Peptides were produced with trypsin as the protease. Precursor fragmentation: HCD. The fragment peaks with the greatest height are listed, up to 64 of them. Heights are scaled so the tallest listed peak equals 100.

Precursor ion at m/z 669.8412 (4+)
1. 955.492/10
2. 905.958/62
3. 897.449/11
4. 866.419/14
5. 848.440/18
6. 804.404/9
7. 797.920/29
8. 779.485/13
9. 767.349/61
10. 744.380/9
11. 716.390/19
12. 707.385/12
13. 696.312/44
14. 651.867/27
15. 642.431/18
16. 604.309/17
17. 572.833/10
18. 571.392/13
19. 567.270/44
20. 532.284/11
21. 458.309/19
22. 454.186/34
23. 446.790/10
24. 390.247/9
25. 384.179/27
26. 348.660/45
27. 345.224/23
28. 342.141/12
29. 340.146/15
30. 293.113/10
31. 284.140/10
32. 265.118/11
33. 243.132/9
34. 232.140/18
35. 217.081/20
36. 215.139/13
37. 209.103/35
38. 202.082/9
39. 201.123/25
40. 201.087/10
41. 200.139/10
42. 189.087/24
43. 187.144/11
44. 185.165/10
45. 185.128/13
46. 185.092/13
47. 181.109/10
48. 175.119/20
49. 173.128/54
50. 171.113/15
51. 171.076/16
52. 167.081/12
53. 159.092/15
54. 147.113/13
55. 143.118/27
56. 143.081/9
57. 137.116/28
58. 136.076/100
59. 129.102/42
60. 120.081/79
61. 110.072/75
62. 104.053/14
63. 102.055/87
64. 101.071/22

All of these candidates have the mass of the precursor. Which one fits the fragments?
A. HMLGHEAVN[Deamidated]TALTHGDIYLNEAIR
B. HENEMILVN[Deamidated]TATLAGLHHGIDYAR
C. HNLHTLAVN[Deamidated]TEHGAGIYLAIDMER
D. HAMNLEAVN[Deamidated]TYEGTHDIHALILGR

Choice D (HAMNLEAVN[Deamidated]TYEGTHDIHALILGR).

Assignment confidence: good
Marked peaks:
- 102.06: imm. E
- 104.05: imm. M
- 110.07: imm. H
- 136.08: imm. Y
- 143.12: internal AV-CO
- 171.11: internal AV
- 175.12: y1
- 181.11: a2
- 185.13: internal AL
- 189.09: internal N[Deamidated]T-CO
- 201.09: internal EA
- 209.10: b2
- 215.14: internal LE-CO
- 217.08: internal N[Deamidated]T
- 232.14: y2
- 243.13: internal LE
- 265.12: internal TY
- 284.14: b5^2
- 293.11: internal YE
- 340.15: b3
- 345.22: y3
- 348.66: b6^2
- 384.18: b7^2
- 390.25: y7^2
- 446.79: y8^2
- 454.19: b4
- 458.31: y4
- 532.28: y14^3
- 567.27: b5
- 571.39: y5
- 572.83: y10^2
- 604.31: y16^3
- 642.43: y6
- 651.87: y12^2
- 696.31: b6
- 707.39: y13-H2O^2
- 716.39: y13^2
- 767.35: b7
- 779.49: y7
- 797.92: y14^2
- 848.44: y15^2
- 866.42: b8
- 897.45: y16-NH3^2
- 905.96: y16^2
- 955.49: y17^2